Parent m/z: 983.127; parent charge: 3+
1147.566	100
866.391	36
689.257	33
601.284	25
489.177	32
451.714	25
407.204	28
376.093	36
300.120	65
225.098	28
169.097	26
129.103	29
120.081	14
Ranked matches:
1) SHC[Trioxidation]IAEVKEDDLPSDLPALAADFAEDK (40%)
Peak assignments:
120.08: immonium F
129.10: y1-H2O
169.10: internal PA
225.10: b2
300.12: internal PSD
376.09: b3
489.18: b4
689.26: b6
866.39: y8
1147.57: y11

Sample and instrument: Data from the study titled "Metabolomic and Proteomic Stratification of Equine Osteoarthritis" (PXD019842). The biological material was derived from Equus caballus. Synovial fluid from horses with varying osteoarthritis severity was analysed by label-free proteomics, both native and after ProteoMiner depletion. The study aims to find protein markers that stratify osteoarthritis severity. Conditions of this sample: material: synovial fluid; extract: ProteoMiner depleted. Proteolytic enzyme: trypsin. Spectra from Q Exactive.